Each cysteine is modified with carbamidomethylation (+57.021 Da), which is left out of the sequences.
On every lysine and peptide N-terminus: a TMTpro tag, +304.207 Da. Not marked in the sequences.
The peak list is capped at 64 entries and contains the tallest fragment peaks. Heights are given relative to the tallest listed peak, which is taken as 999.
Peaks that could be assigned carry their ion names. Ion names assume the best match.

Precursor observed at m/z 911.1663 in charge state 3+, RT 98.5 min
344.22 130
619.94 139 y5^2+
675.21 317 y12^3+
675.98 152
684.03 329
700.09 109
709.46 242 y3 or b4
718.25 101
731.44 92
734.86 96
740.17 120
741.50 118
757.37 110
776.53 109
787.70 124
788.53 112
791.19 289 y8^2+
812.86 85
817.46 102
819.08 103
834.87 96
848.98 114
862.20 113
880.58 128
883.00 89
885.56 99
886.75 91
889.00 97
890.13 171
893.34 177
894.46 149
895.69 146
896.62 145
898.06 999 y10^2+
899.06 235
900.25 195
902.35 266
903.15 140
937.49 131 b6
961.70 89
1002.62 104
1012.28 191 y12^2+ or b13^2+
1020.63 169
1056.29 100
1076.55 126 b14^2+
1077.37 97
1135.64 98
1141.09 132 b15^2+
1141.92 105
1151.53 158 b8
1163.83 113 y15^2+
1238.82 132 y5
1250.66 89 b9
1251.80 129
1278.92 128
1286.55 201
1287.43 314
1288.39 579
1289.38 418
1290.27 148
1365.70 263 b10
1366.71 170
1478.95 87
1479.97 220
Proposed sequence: TSTDLDVDVDQPKEEK [99%]
Molecular formula: C99[13C]21H198N22[15N]6O42; Calculated monoisotopic mass: 2730.4745 Da; Mass error: +0.9 ppm; Share of listed intensity explained: 30%; Backbone bonds with an ion: 9 of 15; Protein match: Latent-transforming growth factor beta-binding protein 1 (LTBP1, Q14766); Protein's organism: Homo sapiens; Neutral mass: 2730.477 Da

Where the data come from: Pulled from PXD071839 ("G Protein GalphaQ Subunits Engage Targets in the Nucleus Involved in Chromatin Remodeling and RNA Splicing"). Species: Homo sapiens. Conditions of this sample: strain: HEK293A; material: cells; extract: streptavidin pulldown of biotinylated proteins; multiplexed conditions: Galphaq(Q209L)-TurboID, Galphaq(wild type)-TurboID, TurboID-CaaX control. Protease used: trypsin. Run on Orbitrap Fusion, fragmented with CID. MS2 resolution: low (0.5 m/z tolerance).